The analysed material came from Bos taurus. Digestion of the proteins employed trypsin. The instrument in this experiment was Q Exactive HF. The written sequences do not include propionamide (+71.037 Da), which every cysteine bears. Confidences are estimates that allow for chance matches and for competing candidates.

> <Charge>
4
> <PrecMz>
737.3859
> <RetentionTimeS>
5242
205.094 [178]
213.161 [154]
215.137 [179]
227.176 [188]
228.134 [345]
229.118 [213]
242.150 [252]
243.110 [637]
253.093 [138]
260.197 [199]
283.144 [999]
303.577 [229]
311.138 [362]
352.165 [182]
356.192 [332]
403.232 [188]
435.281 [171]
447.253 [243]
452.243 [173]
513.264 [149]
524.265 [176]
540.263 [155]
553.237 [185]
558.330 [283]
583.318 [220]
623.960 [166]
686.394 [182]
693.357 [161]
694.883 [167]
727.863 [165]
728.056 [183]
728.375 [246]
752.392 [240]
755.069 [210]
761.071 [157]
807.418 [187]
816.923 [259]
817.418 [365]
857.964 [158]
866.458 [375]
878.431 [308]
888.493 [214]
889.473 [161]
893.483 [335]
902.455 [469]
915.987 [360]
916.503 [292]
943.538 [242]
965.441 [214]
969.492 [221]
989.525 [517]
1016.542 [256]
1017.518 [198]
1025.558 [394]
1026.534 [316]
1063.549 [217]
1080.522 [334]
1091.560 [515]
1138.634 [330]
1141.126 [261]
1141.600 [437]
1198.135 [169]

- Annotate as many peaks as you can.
  558.330: y5
686.394: y6
888.493: y8
1025.558: y9
1138.634: y10
694.883: y12(2+)
752.392: y13(2+)
816.923: y14(2+)
866.458: y15(2+)
915.987: y16(2+)
989.525: y17(2+)
1091.560: y19(2+)
728.056: y19(3+)
1141.126: y20(2+)
761.071: y20(3+)
311.138: b2
553.237: b4
969.492: b8
857.964: y15-NH3(2+)
283.144: a2
352.165: internal-GFF
356.192: internal-NQI
817.418: y14(2+)+i

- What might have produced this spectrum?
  {"YFNQIVGFFVVEDHILHTTQGLVNR": "confident, 99%"}

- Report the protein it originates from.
  Exocyst complex component (EXOC6B, A0AAA9ST33), residues 343 to 367.

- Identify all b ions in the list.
  b2, b4 and b8.

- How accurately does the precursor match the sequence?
  The calculated value is m/z 737.3870, and the resulting error is -1.5 ppm.